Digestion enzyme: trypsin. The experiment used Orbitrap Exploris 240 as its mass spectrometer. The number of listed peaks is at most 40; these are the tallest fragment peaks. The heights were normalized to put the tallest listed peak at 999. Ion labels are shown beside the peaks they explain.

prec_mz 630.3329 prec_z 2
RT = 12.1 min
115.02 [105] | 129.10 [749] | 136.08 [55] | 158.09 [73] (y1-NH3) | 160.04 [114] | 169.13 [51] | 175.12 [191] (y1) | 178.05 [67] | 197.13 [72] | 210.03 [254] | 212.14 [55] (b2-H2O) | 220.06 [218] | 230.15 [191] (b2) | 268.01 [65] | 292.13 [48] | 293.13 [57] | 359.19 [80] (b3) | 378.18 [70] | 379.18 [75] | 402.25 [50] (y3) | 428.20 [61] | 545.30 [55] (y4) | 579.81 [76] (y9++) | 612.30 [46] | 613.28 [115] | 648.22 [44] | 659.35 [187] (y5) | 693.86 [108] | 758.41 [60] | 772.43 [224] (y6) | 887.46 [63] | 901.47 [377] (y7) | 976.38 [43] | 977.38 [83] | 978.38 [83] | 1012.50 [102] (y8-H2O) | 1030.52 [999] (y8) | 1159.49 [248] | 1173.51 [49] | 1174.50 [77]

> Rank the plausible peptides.
TKEEINE(+14.02)LNR (confidence 90%)

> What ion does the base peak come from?
m/z 1030.52 represents y8, namely the last 8 residues (EEINELNR), charge 1+.

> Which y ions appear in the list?
y1, y3, y4, y5, y6, y7, y8 and y9.

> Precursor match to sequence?
The mass error is -0.4 ppm, as the calculated m/z is 630.3331.